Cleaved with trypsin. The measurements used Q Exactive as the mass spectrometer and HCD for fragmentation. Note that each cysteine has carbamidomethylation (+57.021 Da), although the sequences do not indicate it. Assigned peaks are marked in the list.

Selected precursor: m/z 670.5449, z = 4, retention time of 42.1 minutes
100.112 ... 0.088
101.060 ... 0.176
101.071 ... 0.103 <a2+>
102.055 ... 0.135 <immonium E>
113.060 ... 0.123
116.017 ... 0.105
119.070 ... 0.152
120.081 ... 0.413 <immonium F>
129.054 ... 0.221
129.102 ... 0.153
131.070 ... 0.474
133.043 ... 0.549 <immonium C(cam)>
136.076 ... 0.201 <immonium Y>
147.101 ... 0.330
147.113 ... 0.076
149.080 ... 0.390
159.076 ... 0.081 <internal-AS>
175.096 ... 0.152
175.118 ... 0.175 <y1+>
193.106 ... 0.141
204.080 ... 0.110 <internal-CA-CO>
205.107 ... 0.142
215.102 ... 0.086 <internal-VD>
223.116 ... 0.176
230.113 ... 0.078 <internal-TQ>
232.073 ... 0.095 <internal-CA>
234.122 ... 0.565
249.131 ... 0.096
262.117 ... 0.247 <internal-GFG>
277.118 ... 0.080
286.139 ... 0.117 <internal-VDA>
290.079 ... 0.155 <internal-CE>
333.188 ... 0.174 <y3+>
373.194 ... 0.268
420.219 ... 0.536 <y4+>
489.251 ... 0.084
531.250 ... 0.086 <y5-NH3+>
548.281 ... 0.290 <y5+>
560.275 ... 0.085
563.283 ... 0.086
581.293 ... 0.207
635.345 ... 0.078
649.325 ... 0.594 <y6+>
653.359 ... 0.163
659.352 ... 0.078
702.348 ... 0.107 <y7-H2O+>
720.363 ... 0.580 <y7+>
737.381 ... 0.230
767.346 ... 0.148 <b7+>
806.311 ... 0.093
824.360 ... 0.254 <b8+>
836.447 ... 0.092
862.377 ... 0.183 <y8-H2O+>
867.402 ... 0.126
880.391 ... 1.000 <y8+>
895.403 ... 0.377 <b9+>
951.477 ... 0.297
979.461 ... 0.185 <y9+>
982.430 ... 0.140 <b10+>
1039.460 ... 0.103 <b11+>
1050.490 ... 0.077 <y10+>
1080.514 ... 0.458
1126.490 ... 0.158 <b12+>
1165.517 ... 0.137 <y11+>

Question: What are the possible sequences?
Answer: AGYRDGFGASGSCEVDAVCATQSGTR (confidence 0.99)

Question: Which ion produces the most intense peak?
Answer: m/z 880.391 is y8+: the last 8 residues (CATQSGTR), charge 1+.

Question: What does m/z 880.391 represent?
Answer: m/z 880.391 represents y8+, namely the last 8 residues (CATQSGTR), charge 1+.

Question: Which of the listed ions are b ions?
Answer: b7, b8, b9, b10, b11 and b12.